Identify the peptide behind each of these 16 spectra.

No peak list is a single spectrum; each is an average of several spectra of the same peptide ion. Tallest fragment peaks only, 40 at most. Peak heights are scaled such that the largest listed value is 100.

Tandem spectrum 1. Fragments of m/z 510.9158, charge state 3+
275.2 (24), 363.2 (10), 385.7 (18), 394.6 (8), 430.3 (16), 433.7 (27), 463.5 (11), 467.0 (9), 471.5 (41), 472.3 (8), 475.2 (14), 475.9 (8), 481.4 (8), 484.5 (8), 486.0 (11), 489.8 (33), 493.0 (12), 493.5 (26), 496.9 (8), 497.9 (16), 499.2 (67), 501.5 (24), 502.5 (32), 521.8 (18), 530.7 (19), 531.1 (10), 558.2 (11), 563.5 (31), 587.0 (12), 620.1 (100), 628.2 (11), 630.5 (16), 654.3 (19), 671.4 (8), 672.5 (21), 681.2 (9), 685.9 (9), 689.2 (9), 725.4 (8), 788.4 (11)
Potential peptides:
1) NC[Carbamidomethyl]LEATVANSPQAR (near certain)
Modified residues: carbamidomethylation on C2; Elemental formula: C61H103N21O23S; Monoisotopic mass: 1529.7256 Da; Source protein: GTP-binding protein gtr1 (gtr1, O74824); Order not fixed by the main ion series: N1-C2, L3-V7, N9-S10, P11-R14
Annotated peaks: y4 471.5; y6 672.5; b2 275.2; b7 788.4; b7++ 394.6; b8++ 430.3; b10++ 531.1; y11-H2O++ 563.5; y12-H2O++ 620.1; b6-H2O 671.4

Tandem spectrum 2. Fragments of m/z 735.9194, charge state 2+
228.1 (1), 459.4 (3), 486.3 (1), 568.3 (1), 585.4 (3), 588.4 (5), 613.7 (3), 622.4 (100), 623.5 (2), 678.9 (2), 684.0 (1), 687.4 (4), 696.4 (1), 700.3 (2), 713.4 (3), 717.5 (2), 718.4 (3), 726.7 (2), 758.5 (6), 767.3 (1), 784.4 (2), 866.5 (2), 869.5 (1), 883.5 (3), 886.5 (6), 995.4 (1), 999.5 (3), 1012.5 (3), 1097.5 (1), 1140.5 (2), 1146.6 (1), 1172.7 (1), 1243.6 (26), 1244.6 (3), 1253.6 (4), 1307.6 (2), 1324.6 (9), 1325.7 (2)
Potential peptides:
1) NLPFLQAVEQLAK (near certain)
Modified residues: none; Elemental formula: C68H111N17O19; Monoisotopic mass: 1469.8242 Da; Source protein: Pyridoxal reductase (plr1, O14295); Order not fixed by the main ion series: P3-F4, Q10-L11
Annotated peaks: y4 459.4; y5 588.4; y6 687.4; y7 758.5; y8 886.5; y9 999.5; y11 1243.6; y11++ 622.4; y12++ 678.9; b5 585.4; b6 713.4; b7 784.4; b8 883.5; b9 1012.5; b11 1253.6; b12 1324.6; y11 isotope 1244.6; b12 isotope 1325.7

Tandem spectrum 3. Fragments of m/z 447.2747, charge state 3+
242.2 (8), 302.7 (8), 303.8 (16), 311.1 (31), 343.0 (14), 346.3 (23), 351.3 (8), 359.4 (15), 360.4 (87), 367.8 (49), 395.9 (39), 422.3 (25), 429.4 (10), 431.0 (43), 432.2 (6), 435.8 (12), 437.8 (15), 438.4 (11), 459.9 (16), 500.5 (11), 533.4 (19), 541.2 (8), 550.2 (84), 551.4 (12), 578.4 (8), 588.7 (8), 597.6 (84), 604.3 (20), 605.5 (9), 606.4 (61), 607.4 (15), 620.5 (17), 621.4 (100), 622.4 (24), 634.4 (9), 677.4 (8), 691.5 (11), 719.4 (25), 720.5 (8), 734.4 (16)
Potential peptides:
1) LKVPPAIAQFQK (near certain)
Modified residues: none; Elemental formula: C64H106N16O15; Monoisotopic mass: 1338.8024 Da; Source protein: Large ribosomal subunit protein eL8 (rpl8, O13672); Order not fixed by the main ion series: L1-K2, P5-A6, F10-Q11
Annotated peaks: y3 422.3; y4 550.2; y5 621.4; y5++ 311.1; y6 734.4; y6++ 367.8; y9++ 500.5; b2 242.2; b4 438.4; b6 606.4; b6++ 303.8; b7 719.4; b7++ 360.4; b8++ 395.9; b9++ 459.9; b11++ 597.6; y5-NH3 604.3; b7-H2O++ 351.3; a6 578.4; b6 isotope 607.4; y5 isotope 622.4; b7 isotope 720.5

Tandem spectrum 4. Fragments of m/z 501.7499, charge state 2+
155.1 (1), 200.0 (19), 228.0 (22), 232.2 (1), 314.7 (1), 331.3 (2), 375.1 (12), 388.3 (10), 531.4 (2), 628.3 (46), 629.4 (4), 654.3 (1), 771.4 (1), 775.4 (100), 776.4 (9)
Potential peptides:
1) QVM[Oxidation]PSAEPK (very likely)
Modified residues: oxidation on M3; Elemental formula: C42H71N11O15S; Monoisotopic mass: 1001.4852 Da; Source protein: Inner kinetochore subunit fta2 (fta2, Q9US26); Order not fixed by the main ion series: Q1-V2, P4-K9
Annotated peaks: y6 628.3; y7 775.4; y7++ 388.3; b2 228.0; b3 375.1; a2 200.0; y6 isotope 629.4; y7 isotope 776.4

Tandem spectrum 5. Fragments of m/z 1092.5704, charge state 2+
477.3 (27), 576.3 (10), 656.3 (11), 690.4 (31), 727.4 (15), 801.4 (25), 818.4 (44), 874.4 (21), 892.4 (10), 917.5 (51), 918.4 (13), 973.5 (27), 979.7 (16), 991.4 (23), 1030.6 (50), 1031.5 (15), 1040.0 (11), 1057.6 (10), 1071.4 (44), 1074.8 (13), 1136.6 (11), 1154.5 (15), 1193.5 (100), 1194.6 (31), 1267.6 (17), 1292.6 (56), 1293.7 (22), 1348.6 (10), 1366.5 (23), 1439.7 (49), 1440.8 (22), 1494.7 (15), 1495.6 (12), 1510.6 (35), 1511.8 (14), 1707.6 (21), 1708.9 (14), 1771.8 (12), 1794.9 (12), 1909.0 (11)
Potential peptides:
1) LLGEGGFAFVYLVQNVSNEK (near certain)
Modified residues: none; Elemental formula: C101H154N24O30; Monoisotopic mass: 2183.1263 Da; Source protein: Serine/threonine-protein kinase ppk13 (ppk13, Q10078); Order not fixed by the main ion series: G3-E4, G5-F7, E19-K20
Annotated peaks: y4 477.3; y5 576.3; y6 690.4; y7 818.4; y8 917.5; y9 1030.6; y10 1193.5; y11 1292.6; y12 1439.7; y13 1510.6; y16 1771.8; y18++ 979.7; b9 892.4; b10 991.4; b11 1154.5; b12 1267.6; b13 1366.5; b14 1494.7; b16 1707.6; b17 1794.9; b18 1909.0; y7-NH3 801.4; b7-H2O 656.3; b8-H2O 727.4; b9-H2O 874.4; b10-H2O 973.5; b11-H2O 1136.6; b13-H2O 1348.6; y8 isotope 918.4; y9 isotope 1031.5; y10 isotope 1194.6; y11 isotope 1293.7; y12 isotope 1440.8; b14 isotope 1495.6

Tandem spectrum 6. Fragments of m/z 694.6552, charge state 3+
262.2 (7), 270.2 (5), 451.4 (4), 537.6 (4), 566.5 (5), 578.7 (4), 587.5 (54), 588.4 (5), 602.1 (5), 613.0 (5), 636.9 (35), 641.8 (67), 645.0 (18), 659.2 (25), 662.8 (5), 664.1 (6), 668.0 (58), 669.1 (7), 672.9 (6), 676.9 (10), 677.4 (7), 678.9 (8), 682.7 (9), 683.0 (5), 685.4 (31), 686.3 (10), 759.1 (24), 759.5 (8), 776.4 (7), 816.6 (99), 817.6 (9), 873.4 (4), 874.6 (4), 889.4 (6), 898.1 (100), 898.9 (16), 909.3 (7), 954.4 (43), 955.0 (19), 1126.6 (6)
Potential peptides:
1) SSLYDDLDPSSHDTTITSK (near certain)
Modified residues: none; Elemental formula: C87H136N22O37; Monoisotopic mass: 2080.9437 Da; Source protein: DNA replication licensing factor mcm7 (mcm7, O75001); Order not fixed by the main ion series: D6-L7, P9-H12, D13-I16, T17-K19
Annotated peaks: y11++ 587.5; y12++ 645.0; y14++ 759.1; y15++ 816.6; y16++ 898.1; y17++ 954.4; y17+++ 636.9; b4 451.4; b8 909.3; b12++ 659.2; b16++ 874.6; b3-H2O 270.2; b7-H2O 776.4

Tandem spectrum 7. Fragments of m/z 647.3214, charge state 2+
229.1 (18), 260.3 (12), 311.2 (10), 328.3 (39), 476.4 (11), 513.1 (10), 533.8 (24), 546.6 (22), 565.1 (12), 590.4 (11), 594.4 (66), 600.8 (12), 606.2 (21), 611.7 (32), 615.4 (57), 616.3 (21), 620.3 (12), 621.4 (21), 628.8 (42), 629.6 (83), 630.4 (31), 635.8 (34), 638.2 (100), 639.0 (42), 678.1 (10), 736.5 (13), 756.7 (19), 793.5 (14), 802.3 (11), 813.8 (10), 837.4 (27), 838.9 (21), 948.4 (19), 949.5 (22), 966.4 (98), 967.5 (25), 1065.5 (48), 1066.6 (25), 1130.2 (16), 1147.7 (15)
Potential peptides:
1) NNVETLM[Oxidation]TDIK (near certain)
Modified residues: oxidation on M7; Elemental formula: C53H92N14O21S; Monoisotopic mass: 1292.6282 Da; Source protein: Uncharacterized protein C30D11.11 (SPAC30D11.11, Q09910); Order not fixed by the main ion series: L6-M7, T8-D9, I10-K11
Annotated peaks: y2 260.3; y4 476.4; y6 736.5; y7 837.4; y8 966.4; y9 1065.5; y10++ 590.4; b2 229.1; b3 328.3; y5-NH3 606.2; y8-H2O 948.4; y8-NH3 949.5; b3-NH3 311.2; precursor-H2O++ 638.2; y8 isotope 967.5; y9 isotope 1066.6

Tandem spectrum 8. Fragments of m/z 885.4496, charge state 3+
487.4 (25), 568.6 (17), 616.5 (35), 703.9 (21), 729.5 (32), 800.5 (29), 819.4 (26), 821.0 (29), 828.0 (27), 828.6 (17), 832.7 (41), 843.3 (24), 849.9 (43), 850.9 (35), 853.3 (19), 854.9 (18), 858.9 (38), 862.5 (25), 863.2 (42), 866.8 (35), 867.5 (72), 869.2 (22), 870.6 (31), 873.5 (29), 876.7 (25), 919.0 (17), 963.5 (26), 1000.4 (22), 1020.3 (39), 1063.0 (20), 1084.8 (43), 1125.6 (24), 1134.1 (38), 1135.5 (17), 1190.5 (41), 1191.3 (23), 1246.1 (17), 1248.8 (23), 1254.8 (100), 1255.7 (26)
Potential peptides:
1) LANEEVHDNIIGM[Oxidation]DSISALEVLQK (very likely)
Modified residues: oxidation on M13; Elemental formula: C113H188N30O41S; Monoisotopic mass: 2653.3269 Da; Source protein: ATP-dependent RNA helicase mak5 (mak5, O74393); Order not fixed by the main ion series: L1-I10, G12-S15, I16-S17
Annotated peaks: y4 487.4; y5 616.5; y6 729.5; y7 800.5; y13++ 703.9; b10 1135.5; b10++ 568.6; b11 1248.8; b15++ 828.0; b18++ 963.5; b19++ 1020.3; b20++ 1084.8; b21++ 1134.1; b22++ 1190.5; b23++ 1254.8; b17-H2O++ 919.0; y18++ or y9 1000.4

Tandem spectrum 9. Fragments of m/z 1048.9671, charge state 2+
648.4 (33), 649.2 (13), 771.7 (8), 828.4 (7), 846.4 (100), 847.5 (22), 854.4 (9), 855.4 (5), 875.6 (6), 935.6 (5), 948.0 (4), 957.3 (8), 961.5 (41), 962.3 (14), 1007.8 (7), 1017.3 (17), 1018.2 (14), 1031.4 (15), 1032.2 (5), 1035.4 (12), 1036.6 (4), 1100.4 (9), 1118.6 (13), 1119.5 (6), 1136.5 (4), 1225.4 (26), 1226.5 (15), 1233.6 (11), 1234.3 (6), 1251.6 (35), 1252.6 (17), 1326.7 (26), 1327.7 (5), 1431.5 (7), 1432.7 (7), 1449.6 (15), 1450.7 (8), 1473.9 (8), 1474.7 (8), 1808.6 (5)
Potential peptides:
1) LAYM[Oxidation]EFTYTDPTPNFDR (near certain)
Modified residues: oxidation on M4; Elemental formula: C95H133N21O31S; Monoisotopic mass: 2095.9197 Da; Source protein: Structural maintenance of chromosomes protein 2 (cut14, P41003); Order not fixed by the main ion series: L1-A2, M4-E5, P11-T12, P13-R17
Annotated peaks: y5 648.4; y7 846.4; y8 961.5; y10 1225.4; y11 1326.7; y12 1473.9; y14++ 875.6; y15++ 957.3; b8 1035.4; b9 1136.5; b10 1251.6; b12 1449.6; y7-H2O 828.4; y15-H2O++ 948.0; b7-H2O 854.4; b9-H2O 1118.6; b10-H2O 1233.6; b12-H2O 1431.5; y7 isotope 847.5; b7-H2O isotope 855.4; b8 isotope 1036.6; b9-H2O isotope 1119.5; y10 isotope 1226.5; b10 isotope 1252.6; y11 isotope 1327.7; b12-H2O isotope 1432.7; b12 isotope 1450.7

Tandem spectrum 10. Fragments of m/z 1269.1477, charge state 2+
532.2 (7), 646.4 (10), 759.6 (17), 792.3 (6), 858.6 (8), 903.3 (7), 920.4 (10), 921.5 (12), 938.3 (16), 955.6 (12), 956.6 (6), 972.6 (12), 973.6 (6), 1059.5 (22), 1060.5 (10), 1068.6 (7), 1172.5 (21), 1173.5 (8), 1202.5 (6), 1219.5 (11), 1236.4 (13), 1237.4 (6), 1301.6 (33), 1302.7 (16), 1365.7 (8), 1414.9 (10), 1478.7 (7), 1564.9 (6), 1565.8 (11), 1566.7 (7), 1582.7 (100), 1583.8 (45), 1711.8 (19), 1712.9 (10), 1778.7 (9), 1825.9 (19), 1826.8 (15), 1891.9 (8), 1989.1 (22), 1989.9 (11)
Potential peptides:
1) SSNLFYNEPAIELSNVINNSLAK (near certain)
Modified residues: none; Elemental formula: C112H177N29O38; Monoisotopic mass: 2536.2809 Da; Source protein: Probable acetylornithine aminotransferase, mitochondrial (arg1, O74548); Order not fixed by the main ion series: S1-L4, P9-A10, N18-K23
Annotated peaks: y6 646.4; y7 759.6; y8 858.6; y9 972.6; y10 1059.5; y11 1172.5; y12 1301.6; y13 1414.9; y15 1582.7; y15++ 792.3; y16 1711.8; y17 1825.9; y18 1989.1; y19++ 1068.6; b11 1236.4; b12 1365.7; b13 1478.7; b16 1778.7; b17 1891.9; y15-H2O 1564.9; b8-NH3 938.3; b11-NH3 1219.5; b8 or y9-NH3 955.6; b14 or y15-NH3 1565.8; y9 isotope 973.6; y10 isotope 1060.5; y11 isotope 1173.5; b11 isotope 1237.4; y12 isotope 1302.7; y15 isotope 1583.8; y16 isotope 1712.9; y17 isotope 1826.8; y18 isotope 1989.9

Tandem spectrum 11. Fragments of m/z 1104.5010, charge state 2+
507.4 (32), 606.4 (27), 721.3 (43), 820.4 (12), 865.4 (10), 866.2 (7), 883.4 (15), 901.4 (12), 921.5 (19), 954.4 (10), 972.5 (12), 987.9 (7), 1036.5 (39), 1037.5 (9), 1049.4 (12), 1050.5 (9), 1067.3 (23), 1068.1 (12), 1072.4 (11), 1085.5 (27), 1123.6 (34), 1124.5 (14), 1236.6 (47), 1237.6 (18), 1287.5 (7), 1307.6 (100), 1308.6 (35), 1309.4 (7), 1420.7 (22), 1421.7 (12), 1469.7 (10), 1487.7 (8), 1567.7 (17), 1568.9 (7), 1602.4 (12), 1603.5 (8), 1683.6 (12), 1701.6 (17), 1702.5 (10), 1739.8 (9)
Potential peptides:
1) M[Oxidation]SSFGDFIALSDTVDVC[Carbamidomethyl]TAR (near certain)
Modified residues: oxidation on M1 and carbamidomethylation on C17; Elemental formula: C93H146N24O34S2; Monoisotopic mass: 2206.9875 Da; Source protein: Bifunctional purine biosynthesis protein ade10 (ade10, O74928); Order not fixed by the main ion series: M1-S2, S3-F4, G5-D6, C17-R20
Annotated peaks: y4 507.4; y5 606.4; y6 721.3; y7 820.4; y8 921.5; y9 1036.5; y10 1123.6; y11 1236.6; y12 1307.6; y13 1420.7; y14 1567.7; y16 1739.8; y18++ 987.9; b8 901.4; b9 972.5; b10 1085.5; b12 1287.5; b14 1487.7; b8-H2O 883.4; b9-H2O 954.4; b14-H2O 1469.7; y9 isotope 1037.5; y10 isotope 1124.5; y11 isotope 1237.6; y12 isotope 1308.6; y13 isotope 1421.7

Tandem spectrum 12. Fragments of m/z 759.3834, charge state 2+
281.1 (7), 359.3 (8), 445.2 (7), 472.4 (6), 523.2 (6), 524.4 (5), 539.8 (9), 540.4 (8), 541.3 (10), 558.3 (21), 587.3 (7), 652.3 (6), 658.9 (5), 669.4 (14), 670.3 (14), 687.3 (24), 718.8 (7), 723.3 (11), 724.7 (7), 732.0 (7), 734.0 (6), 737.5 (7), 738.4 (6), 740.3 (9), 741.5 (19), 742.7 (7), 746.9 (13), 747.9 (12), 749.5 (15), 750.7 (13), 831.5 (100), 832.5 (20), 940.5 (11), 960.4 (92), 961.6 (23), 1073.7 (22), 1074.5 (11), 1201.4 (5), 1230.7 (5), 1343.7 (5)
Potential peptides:
1) NSDQIEPFDLALR (near certain)
Modified residues: none; Elemental formula: C66H104N18O23; Monoisotopic mass: 1516.7522 Da; Source protein: Kinetochore protein mis14 (mis14, Q9P6M3); Order not fixed by the main ion series: N1-S2, D3-Q4, P7-F8
Annotated peaks: y3 359.3; y4 472.4; y5 587.3; y7 831.5; y8 960.4; y9 1073.7; y11++ 658.9; b4 445.2; b5 558.3; b6 687.3; b11 1230.7; b12 1343.7; b5-H2O 540.4; b5-NH3 541.3; b6-H2O 669.4; y7 isotope 832.5; y8 isotope 961.6; y9 isotope 1074.5

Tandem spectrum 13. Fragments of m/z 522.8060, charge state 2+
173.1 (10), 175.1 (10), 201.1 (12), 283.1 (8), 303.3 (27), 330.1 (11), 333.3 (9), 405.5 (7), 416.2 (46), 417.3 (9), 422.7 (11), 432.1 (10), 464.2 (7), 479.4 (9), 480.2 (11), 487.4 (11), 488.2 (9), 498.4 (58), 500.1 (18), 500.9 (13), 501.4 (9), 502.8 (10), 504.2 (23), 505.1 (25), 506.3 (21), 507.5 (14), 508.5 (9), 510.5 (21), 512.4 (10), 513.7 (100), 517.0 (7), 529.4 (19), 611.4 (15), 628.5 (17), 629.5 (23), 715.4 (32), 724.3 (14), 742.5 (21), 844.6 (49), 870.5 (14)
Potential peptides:
1) SLESVLLQR (near certain)
Modified residues: none; Elemental formula: C45H81N13O15; Monoisotopic mass: 1043.5975 Da; Source protein: Sister chromatid cohesion protein mis4 (mis4, Q09725); Order not fixed by the main ion series: none
Annotated peaks: y1 175.1; y2 303.3; y3 416.2; y4 529.4; y5 628.5; y6 715.4; y7 844.6; y7++ 422.7; y8++ 479.4; b2 201.1; b3 330.1; b6 629.5; b7 742.5; b8 870.5; y4-NH3 512.4; b5-H2O 498.4; a2 173.1; b6-H2O or y5-NH3 611.4; precursor-H2O++ 513.7

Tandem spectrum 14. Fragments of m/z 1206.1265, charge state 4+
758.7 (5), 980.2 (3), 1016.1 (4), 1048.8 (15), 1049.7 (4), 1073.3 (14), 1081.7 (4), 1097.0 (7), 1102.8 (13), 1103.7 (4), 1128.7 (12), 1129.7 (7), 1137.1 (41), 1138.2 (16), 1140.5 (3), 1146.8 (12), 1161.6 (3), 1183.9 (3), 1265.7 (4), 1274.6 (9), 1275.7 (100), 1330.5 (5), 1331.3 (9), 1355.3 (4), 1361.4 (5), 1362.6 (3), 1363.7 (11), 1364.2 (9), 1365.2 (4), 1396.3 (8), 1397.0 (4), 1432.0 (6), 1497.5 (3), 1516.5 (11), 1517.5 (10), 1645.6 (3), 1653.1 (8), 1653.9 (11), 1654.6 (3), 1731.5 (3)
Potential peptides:
1) Q[Gln->pyro-Glu]AILQHKPVYIEIPTNMANQPC[Carbamidomethyl]PVPGPISAVISPEISDKESLEK (very likely)
Modified residues: cyclisation to pyroglutamate on Q1 and carbamidomethylation on C22; Elemental formula: C215H346N54O67S2; Monoisotopic mass: 4820.4769 Da; Source protein: Probable pyruvate decarboxylase Pdc101 (pdc101, Q92345); Order not fixed by the main ion series: Q1-Y10, I11-I13, P14-A18, P21-C22, P23-V24, P25-I32, S33-K44
Annotated peaks: y12 1361.4; y20++ 1048.8; y22++ 1146.8; y26++ 1396.3; y31++ 1653.1; y31+++ 1102.8; b10 1161.6; b18++ 1016.1; b19++ 1073.3; b20++ 1137.1; b22++ 1265.7; y11 or b11 1274.6; b24++ or b38+++ 1363.7; b13 or b42+++ 1516.5; y12 isotope 1362.6

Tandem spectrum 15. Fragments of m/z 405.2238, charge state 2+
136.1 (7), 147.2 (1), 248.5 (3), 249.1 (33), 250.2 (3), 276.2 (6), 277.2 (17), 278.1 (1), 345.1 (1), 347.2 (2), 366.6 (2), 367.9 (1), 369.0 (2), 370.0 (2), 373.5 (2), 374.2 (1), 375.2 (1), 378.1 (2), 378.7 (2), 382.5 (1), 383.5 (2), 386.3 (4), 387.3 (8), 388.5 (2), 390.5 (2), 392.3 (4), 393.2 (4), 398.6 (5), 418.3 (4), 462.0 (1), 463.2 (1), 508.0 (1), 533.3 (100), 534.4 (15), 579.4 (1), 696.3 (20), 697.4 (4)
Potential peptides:
1) LYDAVTK (near certain)
Modified residues: none; Elemental formula: C37H60N8O12; Monoisotopic mass: 808.4331 Da; Source protein: Mitochondrial fission 1 protein (fis1, Q9USZ8); Order not fixed by the main ion series: A4-K7
Annotated peaks: y4 418.3; y5 533.3; y6 696.3; b2 277.2; b3 392.3; a2 249.1; Imm-Y 136.1; y5 isotope 534.4; y6 isotope 697.4

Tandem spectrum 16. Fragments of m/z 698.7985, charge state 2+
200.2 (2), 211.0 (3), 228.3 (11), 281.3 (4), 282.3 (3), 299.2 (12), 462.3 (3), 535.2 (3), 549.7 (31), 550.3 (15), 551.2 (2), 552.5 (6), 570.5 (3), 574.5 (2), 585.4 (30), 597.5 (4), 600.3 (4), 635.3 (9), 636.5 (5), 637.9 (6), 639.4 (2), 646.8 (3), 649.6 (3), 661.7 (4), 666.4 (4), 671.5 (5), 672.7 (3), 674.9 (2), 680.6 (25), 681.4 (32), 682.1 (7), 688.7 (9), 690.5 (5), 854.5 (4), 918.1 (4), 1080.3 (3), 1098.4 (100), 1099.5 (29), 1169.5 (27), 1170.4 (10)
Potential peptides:
1) NLAPM[Oxidation]SESSDSDK (very likely)
Modified residues: oxidation on M5; Elemental formula: C54H89N15O26S; Monoisotopic mass: 1395.5824 Da; Source protein: Sphingoid long chain base kinase 4 (lcb4, O14159); Order not fixed by the main ion series: N1-L2, P4-M5, S6-K13
Annotated peaks: y8 854.5; y10 1098.4; y10++ 549.7; y11 1169.5; y11++ 585.4; b2 228.3; b3 299.2; y10-H2O 1080.3; b2-NH3 211.0; b3-H2O 281.3; a2 200.2; y10 isotope 1099.5; y11 isotope 1170.4

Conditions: Sample species: Schizosaccharomyces pombe. Acquired with CID fragmentation. MS2 resolution: low (0.5 m/z tolerance).